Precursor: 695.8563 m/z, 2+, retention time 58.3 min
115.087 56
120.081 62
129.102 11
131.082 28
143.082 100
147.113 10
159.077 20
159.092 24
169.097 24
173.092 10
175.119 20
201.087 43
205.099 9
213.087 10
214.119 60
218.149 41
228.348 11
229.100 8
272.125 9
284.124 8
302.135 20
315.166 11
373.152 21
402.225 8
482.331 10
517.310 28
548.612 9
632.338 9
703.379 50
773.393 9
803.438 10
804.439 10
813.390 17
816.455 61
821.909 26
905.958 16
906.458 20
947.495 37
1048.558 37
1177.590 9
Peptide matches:
1) AAAETMLADWIAK (confidence 0.99)
Calculated monoisotopic mass: 1389.6962 Da
Explained intensity: 66%
Bond coverage: 10 of 12
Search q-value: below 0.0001
Taxon: Caulobacter vibrioides
Precursor neutral mass: 1389.698 Da
Order not shown by the fragments: W10-I11
Explained peaks: 147.113 is y1+; 218.149 is y2+; 517.310 is y4+; 632.338 is y5+; 703.379 is y6+; 816.455 is y7+; 947.495 is y8+; 1048.558 is y9+; 1177.590 is y10+; 143.082 is b2+; 214.119 is b3+; 129.102 is y1-H2O+; 115.087 is a2+; 173.092 is int AE-CO; 201.087 is int AE; 272.125 is int AAE; 284.124 is int AET-H2O; 302.135 is int AET; 373.152 is int ADW; 159.092 is immonium W

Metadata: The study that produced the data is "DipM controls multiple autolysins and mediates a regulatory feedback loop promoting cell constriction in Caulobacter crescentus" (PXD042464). The sample was prepared from Caulobacter vibrioides. Sample details: strain: NA1000 derivative; material: cells; extract: anti-FLAG co-immunoprecipitation after formaldehyde crosslinking. The peptides come from proteins digested with trypsin. The mass spectrometer used was Q Exactive Plus, with HCD as the fragmentation method.